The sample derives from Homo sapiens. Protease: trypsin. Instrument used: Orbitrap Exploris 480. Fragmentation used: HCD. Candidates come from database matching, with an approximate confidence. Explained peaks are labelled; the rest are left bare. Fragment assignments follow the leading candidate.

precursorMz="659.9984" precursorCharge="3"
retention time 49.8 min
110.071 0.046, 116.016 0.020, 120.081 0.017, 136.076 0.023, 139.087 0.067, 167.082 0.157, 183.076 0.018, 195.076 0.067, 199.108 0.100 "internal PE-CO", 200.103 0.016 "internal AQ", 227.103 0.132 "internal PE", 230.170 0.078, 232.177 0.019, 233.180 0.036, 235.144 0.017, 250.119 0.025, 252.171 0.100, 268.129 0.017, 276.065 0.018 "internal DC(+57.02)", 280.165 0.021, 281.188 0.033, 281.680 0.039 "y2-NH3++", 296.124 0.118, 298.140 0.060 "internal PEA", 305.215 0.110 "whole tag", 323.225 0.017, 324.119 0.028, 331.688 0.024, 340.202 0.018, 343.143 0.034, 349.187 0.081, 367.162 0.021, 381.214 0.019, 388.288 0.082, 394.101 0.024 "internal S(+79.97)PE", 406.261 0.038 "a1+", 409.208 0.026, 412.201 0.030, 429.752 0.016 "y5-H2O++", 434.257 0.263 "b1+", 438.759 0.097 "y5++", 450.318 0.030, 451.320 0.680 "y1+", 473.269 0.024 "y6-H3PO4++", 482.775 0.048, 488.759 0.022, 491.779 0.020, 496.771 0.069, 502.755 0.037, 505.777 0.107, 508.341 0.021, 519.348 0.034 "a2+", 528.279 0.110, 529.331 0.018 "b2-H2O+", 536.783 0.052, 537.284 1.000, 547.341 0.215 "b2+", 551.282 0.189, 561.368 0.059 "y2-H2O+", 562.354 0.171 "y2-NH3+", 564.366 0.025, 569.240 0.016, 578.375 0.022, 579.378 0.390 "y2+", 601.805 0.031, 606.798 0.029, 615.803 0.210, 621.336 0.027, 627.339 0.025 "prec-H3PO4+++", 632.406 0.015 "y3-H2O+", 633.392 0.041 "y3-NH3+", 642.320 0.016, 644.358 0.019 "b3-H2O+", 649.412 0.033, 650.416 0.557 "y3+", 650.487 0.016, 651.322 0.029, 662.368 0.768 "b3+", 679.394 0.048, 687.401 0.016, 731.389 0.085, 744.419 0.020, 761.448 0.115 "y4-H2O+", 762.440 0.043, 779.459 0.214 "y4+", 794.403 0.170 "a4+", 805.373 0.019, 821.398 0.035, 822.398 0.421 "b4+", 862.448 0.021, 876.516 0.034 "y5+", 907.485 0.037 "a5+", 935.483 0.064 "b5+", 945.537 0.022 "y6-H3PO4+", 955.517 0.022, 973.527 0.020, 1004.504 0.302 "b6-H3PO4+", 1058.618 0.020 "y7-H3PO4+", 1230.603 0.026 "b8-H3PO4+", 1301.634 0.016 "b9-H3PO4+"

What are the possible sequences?
  (+304.21)-EIDC(+57.02)LS(+79.97)PEAQK(+304.21) - 99%

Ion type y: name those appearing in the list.
y1, y2, y3, y4 and y5.

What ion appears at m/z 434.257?
The peak at m/z 434.257 belongs to b1+, i.e. the first residue (E), charge 1+.

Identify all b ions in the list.
b1, b2, b3, b4 and b5.